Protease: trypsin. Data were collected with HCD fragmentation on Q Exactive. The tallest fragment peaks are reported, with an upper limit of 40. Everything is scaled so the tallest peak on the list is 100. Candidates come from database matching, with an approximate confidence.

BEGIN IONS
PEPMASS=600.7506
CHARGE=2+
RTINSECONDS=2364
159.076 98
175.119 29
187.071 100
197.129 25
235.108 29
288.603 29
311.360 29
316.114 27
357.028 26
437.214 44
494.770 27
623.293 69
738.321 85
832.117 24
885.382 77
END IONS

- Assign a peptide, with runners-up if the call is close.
  DAEFDWFDR
Reliability: very strong

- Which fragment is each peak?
  159.076 a2, 175.119 y1, 187.071 b2, 316.114 b3, 437.214 y3, 623.293 y4, 738.321 y5, 885.382 y6

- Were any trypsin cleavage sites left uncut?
  There are none.

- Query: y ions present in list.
  y1, y3, y4, y5 and y6.